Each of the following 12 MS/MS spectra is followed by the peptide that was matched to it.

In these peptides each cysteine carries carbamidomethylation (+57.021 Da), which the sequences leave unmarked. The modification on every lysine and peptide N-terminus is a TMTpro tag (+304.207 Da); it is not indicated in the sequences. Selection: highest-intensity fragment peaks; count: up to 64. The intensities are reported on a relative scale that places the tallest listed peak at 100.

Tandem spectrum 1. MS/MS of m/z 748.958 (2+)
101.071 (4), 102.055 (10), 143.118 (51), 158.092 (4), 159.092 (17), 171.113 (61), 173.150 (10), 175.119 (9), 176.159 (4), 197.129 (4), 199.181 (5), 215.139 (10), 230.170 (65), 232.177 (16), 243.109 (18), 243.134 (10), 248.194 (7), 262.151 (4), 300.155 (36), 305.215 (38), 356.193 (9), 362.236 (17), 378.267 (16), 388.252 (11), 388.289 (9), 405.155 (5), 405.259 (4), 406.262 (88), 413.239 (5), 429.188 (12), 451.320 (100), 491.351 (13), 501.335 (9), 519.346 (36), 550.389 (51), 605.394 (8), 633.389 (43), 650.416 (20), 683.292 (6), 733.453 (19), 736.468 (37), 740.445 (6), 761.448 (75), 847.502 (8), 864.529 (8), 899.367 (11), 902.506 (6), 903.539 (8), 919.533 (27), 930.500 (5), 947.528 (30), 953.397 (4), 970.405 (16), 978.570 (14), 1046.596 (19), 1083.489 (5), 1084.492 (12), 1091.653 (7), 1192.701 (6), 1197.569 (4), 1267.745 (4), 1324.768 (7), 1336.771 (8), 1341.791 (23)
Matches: {"TINQWVK": "near certain, 99%"}
Explained intensity: 59% | Cleavages seen: 6 of 6 | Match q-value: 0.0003
Ion assignments: {"451.320": "y1", "550.389": "y2", "736.468": "y3", "864.529": "y4", "978.570": "y5", "1091.653": "y6", "406.262": "b1", "519.346": "b2", "633.389": "b3", "761.448": "b4", "947.528": "b5", "1046.596": "b6", "847.502": "y4-NH3", "501.335": "b2-H2O", "930.500": "b5-NH3", "378.267": "a1", "491.351": "a2", "605.394": "a3", "733.453": "a4", "919.533": "a5", "740.445": "precursor-NH3 2+", "243.109": "NQ internal", "356.193": "INQ internal", "429.188": "NQW internal", "101.071": "Q immonium", "159.092": "W immonium", "305.215": "whole tag"}

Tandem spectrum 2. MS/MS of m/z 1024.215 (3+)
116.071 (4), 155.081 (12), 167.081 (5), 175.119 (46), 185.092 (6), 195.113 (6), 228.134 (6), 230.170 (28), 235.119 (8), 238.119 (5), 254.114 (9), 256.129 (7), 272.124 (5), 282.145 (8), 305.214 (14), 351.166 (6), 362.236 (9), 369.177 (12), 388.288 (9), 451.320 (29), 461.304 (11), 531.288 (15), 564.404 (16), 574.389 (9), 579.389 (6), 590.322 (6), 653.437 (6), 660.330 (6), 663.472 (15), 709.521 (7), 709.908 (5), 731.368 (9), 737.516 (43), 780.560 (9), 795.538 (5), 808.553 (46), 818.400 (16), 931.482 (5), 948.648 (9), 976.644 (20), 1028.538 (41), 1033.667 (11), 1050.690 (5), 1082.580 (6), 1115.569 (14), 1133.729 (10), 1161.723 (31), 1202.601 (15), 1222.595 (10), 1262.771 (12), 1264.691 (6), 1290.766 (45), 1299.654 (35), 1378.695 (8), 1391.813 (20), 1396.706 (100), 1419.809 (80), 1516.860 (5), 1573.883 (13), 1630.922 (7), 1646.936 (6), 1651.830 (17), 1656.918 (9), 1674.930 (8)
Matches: {"KAPAGQEEPGTPPSSPLSAEQLDR": "near certain, 99%"}
Explained intensity: 79% | Cleavages seen: 20 of 23 | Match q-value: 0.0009
Ion assignments: {"175.119": "y1", "531.288": "y4", "660.330": "y5", "731.368": "y6", "818.400": "y7", "931.482": "y8", "1028.538": "y9", "1115.569": "y10", "1202.601": "y11", "1299.654": "y12", "1396.706": "y13", "1651.830": "y16", "737.516": "b1", "808.553": "b2", "976.644": "b4", "1033.667": "b5", "1161.723": "b6", "1290.766": "b7", "1419.809": "b8", "1516.860": "b9", "1573.883": "b10", "1674.930": "b11", "1378.695": "y13-H2O", "1656.918": "b11-H2O", "709.521": "a1", "780.560": "a2", "948.648": "a4", "1133.729": "a6", "1262.771": "a7", "1391.813": "a8", "1646.936": "a11", "155.081": "PG internal", "167.081": "PS-H2O internal", "185.092": "PS internal", "195.113": "PP internal", "238.119": "PGT-H2O internal", "254.114": "PSS-H2O internal", "256.129": "PGT internal", "272.124": "PSS internal", "282.145": "PPS internal", "369.177": "PPSS internal", "305.214": "whole tag"}

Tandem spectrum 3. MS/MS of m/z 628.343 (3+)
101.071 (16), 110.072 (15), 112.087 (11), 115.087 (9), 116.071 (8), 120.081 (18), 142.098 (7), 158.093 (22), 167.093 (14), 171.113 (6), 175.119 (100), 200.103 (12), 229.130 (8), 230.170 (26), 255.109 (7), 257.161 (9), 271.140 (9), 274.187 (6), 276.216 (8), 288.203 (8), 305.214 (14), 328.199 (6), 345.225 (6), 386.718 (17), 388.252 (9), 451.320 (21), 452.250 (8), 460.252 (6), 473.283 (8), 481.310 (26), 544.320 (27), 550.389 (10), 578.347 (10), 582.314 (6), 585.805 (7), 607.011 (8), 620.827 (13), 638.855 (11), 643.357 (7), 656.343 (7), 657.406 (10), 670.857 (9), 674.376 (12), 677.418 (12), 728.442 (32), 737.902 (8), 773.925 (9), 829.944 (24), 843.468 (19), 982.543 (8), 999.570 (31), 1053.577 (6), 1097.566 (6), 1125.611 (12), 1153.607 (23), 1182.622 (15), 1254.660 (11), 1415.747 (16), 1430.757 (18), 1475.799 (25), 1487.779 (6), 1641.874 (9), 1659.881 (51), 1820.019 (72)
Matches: {"M(+15.99)FGIDRDAIAQAVR": "near certain, 99%"}
Explained intensity: 38% | Cleavages seen: 11 of 13 | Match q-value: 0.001
Ion assignments: {"175.119": "y1", "274.187": "y2", "345.225": "y3", "473.283": "y4", "544.320": "y5", "657.406": "y6", "728.442": "y7", "843.468": "y8", "999.570": "y9", "452.250": "b1", "656.343": "b3", "158.093": "y1-NH3", "257.161": "y2-NH3", "328.199": "y3-NH3", "982.543": "y9-NH3", "1097.566": "y10-NH3", "607.011": "precursor-CH4SO 3+", "271.140": "AQA internal", "101.071": "Q immonium", "112.087": "R-NH3 immonium", "120.081": "F immonium", "305.214": "whole tag"}

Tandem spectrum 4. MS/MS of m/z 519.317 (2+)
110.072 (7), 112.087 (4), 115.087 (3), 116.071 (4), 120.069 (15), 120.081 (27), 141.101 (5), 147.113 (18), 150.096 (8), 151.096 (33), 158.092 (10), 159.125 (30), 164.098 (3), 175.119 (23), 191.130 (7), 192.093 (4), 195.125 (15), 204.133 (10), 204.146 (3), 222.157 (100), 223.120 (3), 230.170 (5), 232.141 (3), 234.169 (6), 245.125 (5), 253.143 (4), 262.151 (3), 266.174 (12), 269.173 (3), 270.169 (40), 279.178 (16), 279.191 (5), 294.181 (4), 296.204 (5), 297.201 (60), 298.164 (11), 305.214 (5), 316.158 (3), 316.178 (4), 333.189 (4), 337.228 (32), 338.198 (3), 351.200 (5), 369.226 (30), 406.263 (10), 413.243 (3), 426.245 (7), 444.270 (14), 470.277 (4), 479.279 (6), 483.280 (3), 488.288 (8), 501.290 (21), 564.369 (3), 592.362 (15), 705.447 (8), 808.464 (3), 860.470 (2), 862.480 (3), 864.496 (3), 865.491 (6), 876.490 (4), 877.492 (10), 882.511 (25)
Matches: {"SSLLASR": "very likely, 90%"}
Explained intensity: 12% | Cleavages seen: 5 of 6 | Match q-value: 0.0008
Ion assignments: {"175.119": "y1", "262.151": "y2", "333.189": "y3", "479.279": "b2", "592.362": "b3", "705.447": "b4", "158.092": "y1-NH3", "245.125": "y2-NH3", "316.158": "y3-NH3", "564.369": "a3", "112.087": "R-NH3 immonium", "305.214": "whole tag"}

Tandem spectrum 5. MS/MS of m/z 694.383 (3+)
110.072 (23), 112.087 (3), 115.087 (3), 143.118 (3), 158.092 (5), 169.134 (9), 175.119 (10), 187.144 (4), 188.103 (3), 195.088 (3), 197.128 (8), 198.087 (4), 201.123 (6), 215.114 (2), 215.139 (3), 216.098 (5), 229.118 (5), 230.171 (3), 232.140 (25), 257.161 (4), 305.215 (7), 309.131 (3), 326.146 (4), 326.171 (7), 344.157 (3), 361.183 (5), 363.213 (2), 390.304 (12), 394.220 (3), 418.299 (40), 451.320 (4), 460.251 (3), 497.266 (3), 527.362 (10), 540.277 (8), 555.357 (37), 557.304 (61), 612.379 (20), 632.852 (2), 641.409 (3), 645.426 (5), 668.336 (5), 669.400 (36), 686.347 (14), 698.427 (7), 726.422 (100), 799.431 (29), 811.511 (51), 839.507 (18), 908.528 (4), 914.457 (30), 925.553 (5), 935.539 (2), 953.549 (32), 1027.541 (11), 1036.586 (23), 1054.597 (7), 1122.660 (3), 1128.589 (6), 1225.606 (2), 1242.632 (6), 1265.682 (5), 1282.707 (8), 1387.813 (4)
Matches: {"IHGGGINTLDIEPVEGR": "near certain, 99%"}
Explained intensity: 94% | Cleavages seen: 16 of 16 | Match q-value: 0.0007
Ion assignments: {"175.119": "y1", "232.140": "y2", "361.183": "y3", "460.251": "y4", "557.304": "y5", "686.347": "y6", "799.431": "y7", "914.457": "y8", "1027.541": "y9", "1128.589": "y10", "1242.632": "y11", "418.299": "b1", "555.357": "b2", "612.379": "b3", "669.400": "b4", "726.422": "b5", "839.507": "b6", "953.549": "b7", "1054.597": "b8", "1282.707": "b10", "158.092": "y1-NH3", "215.114": "y2-NH3", "344.157": "y3-NH3", "540.277": "y5-NH3", "668.336": "y6-H2O", "1225.606": "y11-NH3", "935.539": "b7-H2O", "1036.586": "b8-H2O", "1265.682": "b10-NH3", "632.852": "b10-H2O 2+", "390.304": "a1", "527.362": "a2", "641.409": "a4", "698.427": "a5", "811.511": "a6", "925.553": "a7", "169.134": "PV-CO internal", "187.144": "TL-CO internal", "188.103": "NT-CO internal", "195.088": "HG internal", "197.128": "PV internal", "198.087": "NT-H2O internal", "201.123": "LD-CO internal", "215.139": "TL internal", "216.098": "NT internal", "229.118": "LD internal", "309.131": "HGGG internal", "326.171": "EPV internal", "110.072": "H immonium", "112.087": "R-NH3 immonium", "305.215": "whole tag"}

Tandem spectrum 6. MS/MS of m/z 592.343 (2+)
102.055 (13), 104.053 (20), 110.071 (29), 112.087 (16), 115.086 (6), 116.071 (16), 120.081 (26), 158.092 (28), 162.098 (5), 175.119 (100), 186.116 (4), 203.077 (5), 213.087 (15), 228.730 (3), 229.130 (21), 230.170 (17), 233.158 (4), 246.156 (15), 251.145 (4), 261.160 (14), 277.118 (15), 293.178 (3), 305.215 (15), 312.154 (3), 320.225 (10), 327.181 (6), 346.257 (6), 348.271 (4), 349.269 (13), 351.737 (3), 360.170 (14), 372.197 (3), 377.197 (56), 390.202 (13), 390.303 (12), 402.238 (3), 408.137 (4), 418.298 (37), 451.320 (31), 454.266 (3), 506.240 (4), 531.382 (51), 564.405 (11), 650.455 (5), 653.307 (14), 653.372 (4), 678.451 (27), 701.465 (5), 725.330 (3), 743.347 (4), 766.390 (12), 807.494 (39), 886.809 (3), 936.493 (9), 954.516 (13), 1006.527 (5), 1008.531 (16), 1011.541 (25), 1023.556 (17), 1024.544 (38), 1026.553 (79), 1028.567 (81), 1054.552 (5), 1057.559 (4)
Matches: {"LLFEMAR": "near certain, 99%"}
Explained intensity: 52% | Cleavages seen: 6 of 6 | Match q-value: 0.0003
Ion assignments: {"175.119": "y1", "246.156": "y2", "377.197": "y3", "506.240": "y4", "653.307": "y5", "766.390": "y6", "418.298": "b1", "531.382": "b2", "678.451": "b3", "807.494": "b4", "158.092": "y1-NH3", "229.130": "y2-NH3", "360.170": "y3-NH3", "390.303": "a1", "650.455": "a3", "261.160": "LF internal", "277.118": "FE internal", "390.202": "LFE internal", "102.055": "E immonium", "104.053": "M immonium", "112.087": "R-NH3 immonium", "120.081": "F immonium", "305.215": "whole tag"}

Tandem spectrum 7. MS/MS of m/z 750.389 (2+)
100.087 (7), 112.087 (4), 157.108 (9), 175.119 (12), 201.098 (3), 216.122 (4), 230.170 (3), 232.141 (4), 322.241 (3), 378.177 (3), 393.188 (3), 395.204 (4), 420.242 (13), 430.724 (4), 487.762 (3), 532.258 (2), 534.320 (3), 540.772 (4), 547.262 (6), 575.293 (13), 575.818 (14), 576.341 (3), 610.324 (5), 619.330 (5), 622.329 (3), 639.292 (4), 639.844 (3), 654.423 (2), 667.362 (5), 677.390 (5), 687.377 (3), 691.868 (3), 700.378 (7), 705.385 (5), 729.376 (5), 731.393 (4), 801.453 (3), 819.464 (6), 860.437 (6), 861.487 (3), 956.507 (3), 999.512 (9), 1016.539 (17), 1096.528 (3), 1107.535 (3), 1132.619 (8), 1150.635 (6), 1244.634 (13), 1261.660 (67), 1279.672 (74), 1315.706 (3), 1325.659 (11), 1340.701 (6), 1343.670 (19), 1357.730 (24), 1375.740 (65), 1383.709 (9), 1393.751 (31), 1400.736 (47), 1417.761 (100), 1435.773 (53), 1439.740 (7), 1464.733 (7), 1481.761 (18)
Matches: {"DRERPM(+15.99)YGR": "very likely, 90%"}
Explained intensity: 24% | Cleavages seen: 7 of 8 | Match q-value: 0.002
Ion assignments: {"175.119": "y1", "232.141": "y2", "395.204": "y3", "639.292": "y5", "540.772": "y8 2+", "420.242": "b1", "576.341": "b2", "705.385": "b3", "861.487": "b4", "1325.659": "b8", "157.108": "y1-H2O", "378.177": "y3-NH3", "575.293": "y5-CH4SO", "731.393": "y6-CH4SO", "860.437": "y7-CH4SO", "1016.539": "y8-CH4SO", "532.258": "y8-NH3 2+", "687.377": "b3-H2O", "1261.660": "b8-CH4SO", "677.390": "a3", "112.087": "R-NH3 immonium"}

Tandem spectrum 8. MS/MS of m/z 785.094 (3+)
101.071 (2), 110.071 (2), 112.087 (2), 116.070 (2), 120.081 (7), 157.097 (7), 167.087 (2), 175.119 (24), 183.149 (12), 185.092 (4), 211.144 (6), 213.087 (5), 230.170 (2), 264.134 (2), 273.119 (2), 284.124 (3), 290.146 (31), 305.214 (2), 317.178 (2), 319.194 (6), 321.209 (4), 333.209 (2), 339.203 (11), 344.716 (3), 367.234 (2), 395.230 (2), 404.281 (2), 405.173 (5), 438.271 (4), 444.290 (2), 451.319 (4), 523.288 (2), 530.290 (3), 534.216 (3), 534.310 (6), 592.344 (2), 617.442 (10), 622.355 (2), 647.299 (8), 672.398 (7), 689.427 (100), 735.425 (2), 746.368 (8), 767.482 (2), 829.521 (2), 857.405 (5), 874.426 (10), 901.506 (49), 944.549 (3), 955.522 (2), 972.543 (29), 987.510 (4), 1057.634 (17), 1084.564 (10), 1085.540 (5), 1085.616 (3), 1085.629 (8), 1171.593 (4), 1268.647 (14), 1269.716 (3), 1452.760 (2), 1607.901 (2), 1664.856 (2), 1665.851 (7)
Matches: {"RLDPDAIPSPIQVIEDDR": "near certain, 99%"}
Explained intensity: 84% | Cleavages seen: 14 of 17 | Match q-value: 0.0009
Ion assignments: {"175.119": "y1", "290.146": "y2", "405.173": "y3", "534.216": "y4", "647.299": "y5", "746.368": "y6", "874.426": "y7", "987.510": "y8", "1084.564": "y9", "1171.593": "y10", "1268.647": "y11", "1452.760": "y13", "1664.856": "y15", "689.427": "b3", "901.506": "b5", "972.543": "b6", "1085.629": "b7", "1269.716": "b9", "1607.901": "b12", "273.119": "y2-NH3", "857.405": "y7-NH3", "672.398": "b3-NH3", "955.522": "b6-NH3", "534.310": "b7-H2O 2+", "944.549": "a6", "1057.634": "a7", "157.097": "PS-CO internal", "183.149": "IP-CO internal", "185.092": "PS internal", "211.144": "IP internal", "213.087": "DP internal", "284.124": "PDA internal", "339.203": "PIQ internal", "395.230": "IPSP internal", "438.271": "PIQV internal", "523.288": "PSPIQ internal", "622.355": "PSPIQV internal", "101.071": "Q immonium", "112.087": "R-NH3 immonium", "305.214": "whole tag"}

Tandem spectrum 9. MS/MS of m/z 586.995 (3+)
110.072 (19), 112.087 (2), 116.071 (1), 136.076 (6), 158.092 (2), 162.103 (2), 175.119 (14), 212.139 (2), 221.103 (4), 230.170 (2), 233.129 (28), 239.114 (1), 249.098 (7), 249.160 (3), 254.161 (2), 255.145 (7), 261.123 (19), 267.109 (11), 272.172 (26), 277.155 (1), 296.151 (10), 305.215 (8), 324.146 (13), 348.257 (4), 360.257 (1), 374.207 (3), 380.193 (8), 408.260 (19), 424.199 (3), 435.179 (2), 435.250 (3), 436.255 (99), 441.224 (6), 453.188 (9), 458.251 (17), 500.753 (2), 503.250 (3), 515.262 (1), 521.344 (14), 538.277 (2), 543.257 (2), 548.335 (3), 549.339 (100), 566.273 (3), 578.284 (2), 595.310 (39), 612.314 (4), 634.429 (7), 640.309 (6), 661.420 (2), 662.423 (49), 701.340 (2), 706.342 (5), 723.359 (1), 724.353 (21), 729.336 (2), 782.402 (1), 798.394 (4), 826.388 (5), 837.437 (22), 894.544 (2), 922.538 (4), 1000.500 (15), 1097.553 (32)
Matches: {"MLIPYIEHWPR": "near certain, 99%"}
Explained intensity: 94% | Cleavages seen: 10 of 10 | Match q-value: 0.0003
Ion assignments: {"175.119": "y1", "272.172": "y2", "458.251": "y3", "595.310": "y4", "724.353": "y5", "837.437": "y6", "1000.500": "y7", "500.753": "y7 2+", "1097.553": "y8", "436.255": "b1", "549.339": "b2", "662.423": "b3", "922.538": "b5", "158.092": "y1-NH3", "254.161": "y2-H2O", "255.145": "y2-NH3", "441.224": "y3-NH3", "578.284": "y4-NH3", "706.342": "y5-H2O", "408.260": "a1", "521.344": "a2", "634.429": "a3", "894.544": "a5", "233.129": "PY-CO internal", "239.114": "EH-CO internal", "249.098": "EH-H2O internal", "249.160": "YI-CO internal", "261.123": "PY internal", "267.109": "EH internal", "277.155": "YI internal", "296.151": "HW-CO internal", "324.146": "HW internal", "374.207": "IPY internal", "380.193": "IEH internal", "435.179": "EHW-H2O internal", "453.188": "EHW internal", "503.250": "PYIE internal", "543.257": "YIEH internal", "566.273": "IEHW internal", "640.309": "PYIEH internal", "826.388": "PYIEHW internal", "110.072": "H immonium", "112.087": "R-NH3 immonium", "136.076": "Y immonium", "305.215": "whole tag"}

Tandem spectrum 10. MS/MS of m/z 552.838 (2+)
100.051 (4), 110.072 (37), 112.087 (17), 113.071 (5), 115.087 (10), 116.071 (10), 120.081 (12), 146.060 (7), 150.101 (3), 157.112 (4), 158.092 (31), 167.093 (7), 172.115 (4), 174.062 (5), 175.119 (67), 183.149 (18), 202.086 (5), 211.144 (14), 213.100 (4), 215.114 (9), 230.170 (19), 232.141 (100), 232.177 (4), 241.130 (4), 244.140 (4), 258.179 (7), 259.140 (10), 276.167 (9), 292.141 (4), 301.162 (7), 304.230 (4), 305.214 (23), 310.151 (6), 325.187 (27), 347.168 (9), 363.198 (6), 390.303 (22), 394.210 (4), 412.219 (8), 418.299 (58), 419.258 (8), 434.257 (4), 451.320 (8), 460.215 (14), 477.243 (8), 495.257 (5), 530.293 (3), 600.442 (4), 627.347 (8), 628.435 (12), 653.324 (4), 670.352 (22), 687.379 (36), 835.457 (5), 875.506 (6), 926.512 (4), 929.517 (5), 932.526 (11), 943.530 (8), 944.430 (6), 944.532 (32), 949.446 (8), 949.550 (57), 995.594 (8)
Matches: {"LPINSTR": "near certain, 98%"}
Explained intensity: 42% | Cleavages seen: 5 of 6 | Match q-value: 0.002
Ion assignments: {"175.119": "y1", "276.167": "y2", "363.198": "y3", "477.243": "y4", "687.379": "y6", "418.299": "b1", "628.435": "b3", "158.092": "y1-NH3", "259.140": "y2-NH3", "460.215": "y4-NH3", "670.352": "y6-NH3", "390.303": "a1", "600.442": "a3", "325.187": "PIN internal", "412.219": "PINS internal", "112.087": "R-NH3 immonium", "305.214": "whole tag"}

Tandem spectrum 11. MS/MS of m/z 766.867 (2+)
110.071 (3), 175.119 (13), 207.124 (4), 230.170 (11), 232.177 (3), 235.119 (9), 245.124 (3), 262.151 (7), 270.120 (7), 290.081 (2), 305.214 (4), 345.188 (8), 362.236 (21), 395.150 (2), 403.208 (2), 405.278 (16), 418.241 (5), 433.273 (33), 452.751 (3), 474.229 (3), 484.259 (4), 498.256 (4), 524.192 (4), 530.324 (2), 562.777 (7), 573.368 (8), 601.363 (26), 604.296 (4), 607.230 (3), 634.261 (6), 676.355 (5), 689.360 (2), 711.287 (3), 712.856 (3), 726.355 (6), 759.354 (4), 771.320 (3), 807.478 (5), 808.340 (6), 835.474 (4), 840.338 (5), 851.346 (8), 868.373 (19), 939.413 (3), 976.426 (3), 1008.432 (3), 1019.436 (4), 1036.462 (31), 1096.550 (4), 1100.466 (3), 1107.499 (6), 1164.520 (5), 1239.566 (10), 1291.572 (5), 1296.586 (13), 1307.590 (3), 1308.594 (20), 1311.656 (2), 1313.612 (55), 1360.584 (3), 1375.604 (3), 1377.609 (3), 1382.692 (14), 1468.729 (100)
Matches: {"GAPAPHCEM(+15.99)SR": "near certain, 99%"}
Explained intensity: 42% | Cleavages seen: 9 of 10 | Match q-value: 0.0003
Ion assignments: {"175.119": "y1", "262.151": "y2", "1100.466": "y9", "362.236": "b1", "433.273": "b2", "530.324": "b3", "601.363": "b4", "835.474": "b6", "418.241": "b6 2+", "498.256": "b7 2+", "562.777": "b8 2+", "245.124": "y2-NH3", "345.188": "y3-CH4SO", "474.229": "y4-CH4SO", "634.261": "y5-CH4SO", "771.320": "y6-CH4SO", "868.373": "y7-CH4SO", "939.413": "y8-CH4SO", "1036.462": "y9-CH4SO", "1107.499": "y10-CH4SO", "405.278": "a2", "573.368": "a4", "807.478": "a6", "395.150": "PHC internal", "403.208": "PAPH internal", "524.192": "PHCE internal", "110.071": "H immonium", "305.214": "whole tag"}

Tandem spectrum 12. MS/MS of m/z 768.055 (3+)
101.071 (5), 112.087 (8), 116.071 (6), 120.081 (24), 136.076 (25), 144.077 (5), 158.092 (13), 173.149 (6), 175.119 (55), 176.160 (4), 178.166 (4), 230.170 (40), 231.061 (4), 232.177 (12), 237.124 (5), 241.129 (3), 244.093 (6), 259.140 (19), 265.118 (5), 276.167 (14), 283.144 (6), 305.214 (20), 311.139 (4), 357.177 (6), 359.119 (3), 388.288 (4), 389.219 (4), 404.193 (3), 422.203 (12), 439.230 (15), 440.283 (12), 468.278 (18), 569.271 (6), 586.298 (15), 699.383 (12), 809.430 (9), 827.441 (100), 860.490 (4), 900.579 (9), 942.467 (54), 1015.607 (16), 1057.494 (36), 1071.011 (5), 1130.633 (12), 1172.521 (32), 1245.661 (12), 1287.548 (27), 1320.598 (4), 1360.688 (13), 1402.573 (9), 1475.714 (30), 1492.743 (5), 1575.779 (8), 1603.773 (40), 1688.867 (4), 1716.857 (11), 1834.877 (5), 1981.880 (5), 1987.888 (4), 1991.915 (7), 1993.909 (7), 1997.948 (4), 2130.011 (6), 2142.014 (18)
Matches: {"YKDDDDDQLFYTR": "near certain, 99%"}
Explained intensity: 83% | Cleavages seen: 12 of 12 | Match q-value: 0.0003
Ion assignments: {"175.119": "y1", "276.167": "y2", "439.230": "y3", "586.298": "y4", "699.383": "y5", "827.441": "y6", "942.467": "y7", "1057.494": "y8", "1172.521": "y9", "1287.548": "y10", "1402.573": "y11", "1834.877": "y12", "468.278": "b1", "900.579": "b2", "1015.607": "b3", "1130.633": "b4", "1245.661": "b5", "1360.688": "b6", "1475.714": "b7", "1603.773": "b8", "1716.857": "b9", "158.092": "y1-NH3", "259.140": "y2-NH3", "422.203": "y3-NH3", "569.271": "y4-NH3", "809.430": "y6-H2O", "440.283": "a1", "1575.779": "a8", "1688.867": "a9", "231.061": "DD internal", "237.124": "YT-CO internal", "244.093": "DQ internal", "265.118": "YT internal", "283.144": "FY-CO internal", "311.139": "FY internal", "357.177": "DQL internal", "359.119": "DDQ internal", "389.219": "QLF internal", "101.071": "Q immonium", "112.087": "R-NH3 immonium", "120.081": "F immonium", "136.076": "Y immonium", "305.214": "whole tag"}

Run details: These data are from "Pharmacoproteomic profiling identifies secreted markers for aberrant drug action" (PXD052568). Species of origin: Homo sapiens. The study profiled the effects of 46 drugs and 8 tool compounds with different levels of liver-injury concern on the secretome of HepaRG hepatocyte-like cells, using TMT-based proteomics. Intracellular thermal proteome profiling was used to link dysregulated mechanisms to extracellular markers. enzyme=trypsin.